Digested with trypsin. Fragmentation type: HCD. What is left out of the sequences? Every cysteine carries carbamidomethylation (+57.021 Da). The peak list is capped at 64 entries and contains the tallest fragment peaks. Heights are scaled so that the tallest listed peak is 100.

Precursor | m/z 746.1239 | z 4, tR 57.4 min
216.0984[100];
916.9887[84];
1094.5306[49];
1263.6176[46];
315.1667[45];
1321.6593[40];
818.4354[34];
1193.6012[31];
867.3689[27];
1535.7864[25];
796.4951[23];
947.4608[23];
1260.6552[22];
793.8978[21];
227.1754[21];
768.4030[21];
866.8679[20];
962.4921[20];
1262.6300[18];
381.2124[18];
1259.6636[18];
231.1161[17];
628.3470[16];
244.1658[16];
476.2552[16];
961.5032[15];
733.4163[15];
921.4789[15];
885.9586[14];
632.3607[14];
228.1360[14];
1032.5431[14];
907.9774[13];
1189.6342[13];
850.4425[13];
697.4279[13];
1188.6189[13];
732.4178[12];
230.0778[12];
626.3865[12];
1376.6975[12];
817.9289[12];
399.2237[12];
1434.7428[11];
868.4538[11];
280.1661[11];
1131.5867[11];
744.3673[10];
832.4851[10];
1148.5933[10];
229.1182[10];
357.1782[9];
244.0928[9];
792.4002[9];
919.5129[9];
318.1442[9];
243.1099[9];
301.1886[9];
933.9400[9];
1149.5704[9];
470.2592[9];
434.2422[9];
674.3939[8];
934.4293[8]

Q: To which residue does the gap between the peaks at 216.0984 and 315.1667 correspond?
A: Subtraction gives 99.0683, which matches the residue mass of valine (V) (99.0684).

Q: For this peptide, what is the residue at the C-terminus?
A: Lysine, K.

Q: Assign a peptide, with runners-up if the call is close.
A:
1. SQVFSTAADNQPTVTIQVFEGERPMTK	99%

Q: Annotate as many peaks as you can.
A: 216.0984 (b2); 228.1360 (internal QV); 230.0778 (internal DN); 243.1099 (internal NQ); 315.1667 (b3); 399.2237 (internal PTVT); 476.2552 (y4); 632.3607 (y5); 744.3673 (y6-NH3); 768.4030 (y13²⁺); 792.4002 (b8); 817.9289 (y14²⁺); 868.4538 (y15²⁺); 907.9774 (y16-H2O²⁺); 916.9887 (y16²⁺); 947.4608 (y8); 1094.5306 (y9); 1193.6012 (y10); 1321.6593 (y11); 1434.7428 (y12); 1535.7864 (y13)

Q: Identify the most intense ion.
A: The m/z 216.0984 peak is b2, meaning the first 2 residues (SQ), charge 1+.

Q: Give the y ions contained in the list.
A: y4, y5, y8, y9, y10, y11, y12, y13, y14, y15 and y16.

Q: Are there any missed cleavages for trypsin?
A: Zero missed sites.